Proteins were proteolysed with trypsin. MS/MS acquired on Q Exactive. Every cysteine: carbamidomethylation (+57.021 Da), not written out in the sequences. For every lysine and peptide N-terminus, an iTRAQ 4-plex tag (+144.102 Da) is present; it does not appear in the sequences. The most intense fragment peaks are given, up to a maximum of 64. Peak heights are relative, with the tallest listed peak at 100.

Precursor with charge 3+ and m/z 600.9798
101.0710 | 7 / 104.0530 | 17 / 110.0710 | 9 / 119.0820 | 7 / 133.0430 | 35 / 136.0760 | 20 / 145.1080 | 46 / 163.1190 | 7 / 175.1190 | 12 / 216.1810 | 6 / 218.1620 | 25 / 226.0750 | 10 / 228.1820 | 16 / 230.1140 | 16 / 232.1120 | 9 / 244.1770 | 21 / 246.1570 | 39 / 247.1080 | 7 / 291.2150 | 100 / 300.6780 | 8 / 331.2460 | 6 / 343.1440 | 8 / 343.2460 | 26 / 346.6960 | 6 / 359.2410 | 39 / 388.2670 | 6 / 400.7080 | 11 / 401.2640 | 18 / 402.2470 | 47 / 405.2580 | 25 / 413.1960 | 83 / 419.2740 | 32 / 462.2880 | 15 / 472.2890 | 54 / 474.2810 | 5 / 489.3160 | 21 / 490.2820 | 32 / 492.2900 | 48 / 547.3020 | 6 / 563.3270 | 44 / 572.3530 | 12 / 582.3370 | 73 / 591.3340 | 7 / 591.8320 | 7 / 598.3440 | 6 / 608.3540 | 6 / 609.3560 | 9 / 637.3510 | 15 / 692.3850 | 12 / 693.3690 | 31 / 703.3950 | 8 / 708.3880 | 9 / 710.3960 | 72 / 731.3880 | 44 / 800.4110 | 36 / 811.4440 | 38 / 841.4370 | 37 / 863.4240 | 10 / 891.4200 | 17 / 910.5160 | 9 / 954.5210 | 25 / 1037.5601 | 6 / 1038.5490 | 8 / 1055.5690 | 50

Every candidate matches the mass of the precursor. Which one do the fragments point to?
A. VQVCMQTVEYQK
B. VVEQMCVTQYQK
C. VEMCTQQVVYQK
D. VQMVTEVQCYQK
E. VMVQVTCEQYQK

VVEQMCVTQYQK, candidate B. Matches among the b and y ions: 4 for A, 11 for B, 4 for C, 5 for D and 6 for E.

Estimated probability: 0.99
Assignments: 291.2150 [y(1)], 582.3370 [y(3)], 710.3960 [y(4)], 472.2890 [b(3)], 402.2470 [y(2)-NH3], 145.1080 [tag ion], 731.3880 [b(5)], 811.4440 [y(5)], 133.0430 [Imm-C(cam)], 419.2740 [y(2)], 693.3690 [y(4)-NH3], 343.2460 [b(2)], 244.1770 [b(1)], 136.0760 [Imm-Y], 401.2640 [y(2)-H2O], 891.4200 [b(6)], 104.0530 [Imm-M], 230.1140 [internal TQ], 692.3850 [y(4)-H2O], 863.4240 [a(6)], 910.5160 [y(6)], 703.3950 [a(5)], 101.0710 [Imm-Q], 216.1810 [a(1)]